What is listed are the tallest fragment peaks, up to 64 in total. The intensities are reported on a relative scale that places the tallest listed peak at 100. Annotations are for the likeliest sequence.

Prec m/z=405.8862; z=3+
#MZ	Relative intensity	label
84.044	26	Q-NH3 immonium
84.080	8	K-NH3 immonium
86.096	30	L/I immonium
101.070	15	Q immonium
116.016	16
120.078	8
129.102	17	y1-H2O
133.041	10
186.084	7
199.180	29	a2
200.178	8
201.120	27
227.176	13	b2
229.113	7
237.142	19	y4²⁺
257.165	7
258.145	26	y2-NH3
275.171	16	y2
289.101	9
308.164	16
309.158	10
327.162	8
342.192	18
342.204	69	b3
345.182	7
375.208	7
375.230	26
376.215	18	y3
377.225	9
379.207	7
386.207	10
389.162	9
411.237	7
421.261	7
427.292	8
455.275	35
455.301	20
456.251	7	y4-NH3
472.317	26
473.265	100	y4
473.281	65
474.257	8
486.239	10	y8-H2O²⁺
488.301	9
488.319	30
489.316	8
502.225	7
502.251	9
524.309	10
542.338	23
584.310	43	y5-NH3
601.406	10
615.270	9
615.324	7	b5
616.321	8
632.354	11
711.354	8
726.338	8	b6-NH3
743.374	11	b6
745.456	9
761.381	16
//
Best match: LIDLC[Carbamidomethyl]QPTQK
Confidence: near certain
Precursor mass error: +3.2 ppm
Share of listed intensity explained: 45%
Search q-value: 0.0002
Source protein: Structural maintenance of chromosomes protein 1A (SMC1A, Q14683)
Species: Homo sapiens
Observed mass: 1214.637 Da
Order not shown by the fragments: L4-C5, Q9-K10

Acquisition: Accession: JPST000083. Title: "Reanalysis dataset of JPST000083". The sample was sourced from Homo sapiens. Sample details: strain: 414C2 induced pluripotent stem cell line; material: cells. The protease here was trypsin. Spectra from TripleTOF 5600.